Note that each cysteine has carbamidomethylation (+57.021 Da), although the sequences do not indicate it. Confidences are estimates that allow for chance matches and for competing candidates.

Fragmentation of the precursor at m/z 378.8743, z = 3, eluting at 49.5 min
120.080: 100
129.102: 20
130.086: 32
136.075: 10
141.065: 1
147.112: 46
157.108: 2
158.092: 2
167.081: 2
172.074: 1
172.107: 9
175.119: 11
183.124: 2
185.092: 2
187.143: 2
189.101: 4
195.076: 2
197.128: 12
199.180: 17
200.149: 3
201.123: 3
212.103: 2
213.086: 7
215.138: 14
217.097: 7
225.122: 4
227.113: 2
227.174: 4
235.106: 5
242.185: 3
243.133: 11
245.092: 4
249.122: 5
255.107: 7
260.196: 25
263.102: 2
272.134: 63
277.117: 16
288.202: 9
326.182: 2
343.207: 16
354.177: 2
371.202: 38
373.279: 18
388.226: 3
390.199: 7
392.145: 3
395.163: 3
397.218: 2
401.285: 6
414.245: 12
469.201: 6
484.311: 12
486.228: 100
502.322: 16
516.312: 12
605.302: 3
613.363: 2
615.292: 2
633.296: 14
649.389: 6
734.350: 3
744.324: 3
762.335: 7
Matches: {"RDVDFELIK": "high, 99%"}
Modified residues: none; Molecular formula: C51H83N13O16; Share of listed intensity explained: 81%; Cleavages seen: 7 of 8; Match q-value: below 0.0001; Protein's organism: Mus musculus; Neutral mass: 1133.601 Da
Fragment ions: b4 at 486.23, F immonium at 120.08, b2 at 272.13, y1 at 147.11, b3 at 371.20, y1-NH3 at 130.09, y2 at 260.20, y1-H2O at 129.10, y3 at 373.28, int LI-CO at 199.18, int FE at 277.12, y4 at 502.32, a3 at 343.21, int EL-CO at 215.14, b5 at 633.30, y4-H2O at 484.31, int EL at 243.13, b6 at 762.34, b2-NH3 at 255.11, int FEL at 390.20, y5 at 649.39, b4-NH3 at 469.20, b4-NH3^2 at 235.11, int FE-CO at 249.12, int EL-H2O at 225.12, int LI at 227.17, a5 at 605.30, y2-H2O at 242.19, b6-H2O at 744.32, int DFE at 392.15, b3-NH3 at 354.18, int DF at 263.10, b5-H2O at 615.29, y3^2 at 187.14

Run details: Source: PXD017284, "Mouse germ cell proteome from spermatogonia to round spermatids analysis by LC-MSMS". The sample analysed here came from Mus musculus. Sample conditions: material: male germ cells; fraction: fraction 1. For digestion, trypsin was used. MS2 spectra: HCD, acquired on Q Exactive HF.